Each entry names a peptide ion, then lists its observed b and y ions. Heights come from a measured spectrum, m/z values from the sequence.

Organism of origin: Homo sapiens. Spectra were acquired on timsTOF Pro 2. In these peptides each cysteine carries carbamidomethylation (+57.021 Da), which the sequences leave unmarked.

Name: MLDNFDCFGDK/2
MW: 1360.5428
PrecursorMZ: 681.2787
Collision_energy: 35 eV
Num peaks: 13
245.132 556 b2
319.161 906 y3
360.159 609 b3
466.230 356 y4
621.270 648 b5
626.260 380 y5
741.287 999 y6
888.356 190 y7
896.328 151 b7
1002.399 599 y8
1100.418 439 b9
1117.426 989 y9
1230.510 375 y10

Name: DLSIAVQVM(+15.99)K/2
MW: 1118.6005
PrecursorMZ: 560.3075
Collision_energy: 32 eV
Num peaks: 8
229.118 661 b2
316.150 818 b3
429.234 282 b4
691.381 999 y6
727.398 185 b7
804.465 268 y7
891.497 411 y8
973.502 212 b9

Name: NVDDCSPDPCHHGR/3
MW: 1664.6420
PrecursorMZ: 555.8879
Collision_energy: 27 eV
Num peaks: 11
369.199 427 y3
382.174 999 y6^2
506.258 243 y4
531.730 572 y9^2
611.746 94 y10^2
666.289 580 y5
669.259 478 y11^2
717.762 447 b12^2
726.773 517 y12^2
763.342 290 y6
975.421 168 y8